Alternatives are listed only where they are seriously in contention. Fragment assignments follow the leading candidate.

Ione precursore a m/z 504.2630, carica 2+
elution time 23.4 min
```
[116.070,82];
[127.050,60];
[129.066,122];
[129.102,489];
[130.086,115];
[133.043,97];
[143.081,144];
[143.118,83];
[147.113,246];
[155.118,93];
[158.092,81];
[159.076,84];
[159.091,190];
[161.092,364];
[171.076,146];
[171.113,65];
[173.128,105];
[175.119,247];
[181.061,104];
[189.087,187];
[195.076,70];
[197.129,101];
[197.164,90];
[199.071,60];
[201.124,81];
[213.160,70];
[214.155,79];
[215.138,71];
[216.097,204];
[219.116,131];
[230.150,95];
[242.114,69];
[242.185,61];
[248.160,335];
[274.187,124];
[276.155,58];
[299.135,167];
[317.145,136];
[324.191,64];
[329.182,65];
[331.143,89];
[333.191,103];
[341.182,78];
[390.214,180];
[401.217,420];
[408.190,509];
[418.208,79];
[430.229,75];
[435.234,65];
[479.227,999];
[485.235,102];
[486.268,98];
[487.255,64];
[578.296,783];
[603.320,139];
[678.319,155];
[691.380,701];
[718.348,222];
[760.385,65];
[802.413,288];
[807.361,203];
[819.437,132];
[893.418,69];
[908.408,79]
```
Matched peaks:
y1 147.113
y2 248.160
y3 408.190
y4 479.227
y5 578.296
y6 691.380
y7 819.437
b2 189.087
b3 317.145
b4 430.229
y1-H2O 129.102
y1-NH3 130.086
y2-H2O 230.150
y7-NH3 802.413
y7-H2O 2+ 401.217
b2-H2O 171.076
b3-H2O 299.135
a2 161.092
int VA-CO 143.118
int VA 171.113
int LV 213.160
int SQ 216.097
int SQL 329.182
int VAC[Carbamidomethyl] 331.143
imm C(cam) 133.043
Rank 1: TSQLVAC[Carbamidomethyl]TK
Confidence: 99%
Elemental formula: C41H74N12O15S | Calculated monoisotopic mass: 1006.5117 Da | Precursor mass error: -0.3 ppm | Source protein: Talin-1 (TLN1, Q9Y490) | Position in protein: 713-721 | Organism: Homo sapiens | Order taken from the database: T1-S2

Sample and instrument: Sample: Homo sapiens. The sample: clinical group: histologically normal; time: adult; material: platelets; extract: SDS-PAGE gel protein fractionation; method: gel fractionation, LTQ Orbitrap Elite; fraction: 03. Fragmentation by HCD.